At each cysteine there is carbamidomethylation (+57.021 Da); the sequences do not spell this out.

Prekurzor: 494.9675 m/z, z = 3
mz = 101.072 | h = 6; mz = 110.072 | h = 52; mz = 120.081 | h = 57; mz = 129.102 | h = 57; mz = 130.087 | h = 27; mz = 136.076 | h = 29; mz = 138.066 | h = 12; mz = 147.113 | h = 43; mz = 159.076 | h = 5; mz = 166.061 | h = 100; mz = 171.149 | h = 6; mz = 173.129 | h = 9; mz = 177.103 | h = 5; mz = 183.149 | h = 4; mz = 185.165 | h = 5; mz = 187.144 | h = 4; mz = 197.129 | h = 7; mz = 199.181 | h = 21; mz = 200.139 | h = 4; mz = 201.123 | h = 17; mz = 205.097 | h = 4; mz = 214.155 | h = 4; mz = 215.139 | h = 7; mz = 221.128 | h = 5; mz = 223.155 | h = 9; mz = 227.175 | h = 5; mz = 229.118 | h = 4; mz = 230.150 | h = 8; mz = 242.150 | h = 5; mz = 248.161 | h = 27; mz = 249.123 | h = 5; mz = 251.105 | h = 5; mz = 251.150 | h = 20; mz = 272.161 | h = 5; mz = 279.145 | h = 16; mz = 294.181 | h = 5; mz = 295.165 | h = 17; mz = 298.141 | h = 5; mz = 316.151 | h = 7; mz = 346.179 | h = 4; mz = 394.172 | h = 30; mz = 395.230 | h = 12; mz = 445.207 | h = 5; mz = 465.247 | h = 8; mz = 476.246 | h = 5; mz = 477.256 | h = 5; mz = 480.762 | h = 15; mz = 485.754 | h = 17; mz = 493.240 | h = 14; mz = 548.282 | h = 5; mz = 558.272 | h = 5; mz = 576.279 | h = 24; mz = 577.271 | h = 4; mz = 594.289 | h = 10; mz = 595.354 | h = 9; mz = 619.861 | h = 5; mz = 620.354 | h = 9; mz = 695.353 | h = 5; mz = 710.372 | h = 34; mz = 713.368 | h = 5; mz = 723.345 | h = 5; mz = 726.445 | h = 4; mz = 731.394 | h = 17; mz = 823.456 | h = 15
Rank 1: LIQLGVKPLESSAK
Reliability: possible
Precursor neutral mass: 1481.881 Da
Fragment assignments: {"y1-H2O": 129.102, "y1": 147.113, "y1-NH3": 130.087, "a2": 199.181, "y2-NH3": 201.123, "y7": 731.394, "y12-NH3++": 620.354, "immonium Q": 101.072, "y12-H2O++": 619.861, "b2": 227.175, "y2-H2O": 200.139}

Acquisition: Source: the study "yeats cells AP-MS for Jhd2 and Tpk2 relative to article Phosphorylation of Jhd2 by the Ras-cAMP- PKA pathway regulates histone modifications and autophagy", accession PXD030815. Sample source (organism): Saccharomyces cerevisiae. Protein cleavage by trypsin. The instrument in this experiment was Q Exactive HF; ions were fragmented by HCD.